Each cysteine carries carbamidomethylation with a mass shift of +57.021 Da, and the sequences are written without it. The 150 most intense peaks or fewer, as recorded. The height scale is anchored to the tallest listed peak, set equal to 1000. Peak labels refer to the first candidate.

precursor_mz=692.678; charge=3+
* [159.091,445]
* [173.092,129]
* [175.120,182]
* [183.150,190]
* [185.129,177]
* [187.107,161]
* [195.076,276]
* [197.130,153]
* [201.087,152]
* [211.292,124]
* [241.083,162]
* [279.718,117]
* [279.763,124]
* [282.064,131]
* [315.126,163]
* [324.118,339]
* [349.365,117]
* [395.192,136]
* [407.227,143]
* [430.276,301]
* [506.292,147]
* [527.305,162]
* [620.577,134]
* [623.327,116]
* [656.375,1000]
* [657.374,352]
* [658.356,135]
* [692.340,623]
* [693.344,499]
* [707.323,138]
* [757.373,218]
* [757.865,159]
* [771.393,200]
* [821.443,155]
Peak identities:
- W immonium, 159.091
- a2, 173.092
- y1, 175.120
- int. AL, 185.129
- int. VS, 187.107
- b2, 201.087
- b3, 315.126
- y4, 430.276
- y6, 656.375
- y6 M+1, 657.374
- y7, 771.393
Interpretation: AENLGLGWVSMFDPEALAR
ID confidence: fairly high, 90%
Molecular formula: C93H142N24O28S
Matched intensity: 42%
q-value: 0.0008
Protein match: Cob(II)yrinic acid a,c-diamide reductase (BluB-like) (Rmet_2213, Q1LL84)
Protein's organism: Cupriavidus metallidurans

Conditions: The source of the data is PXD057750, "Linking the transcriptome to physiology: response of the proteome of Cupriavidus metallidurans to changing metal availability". Organism of origin: Cupriavidus metallidurans CH34. The sample: medium: Tris-buffered mineral salt medium with sodium gluconate. The digestion used trypsin. Fragmentation by HCD; spectra measured on Orbitrap Exploris 480.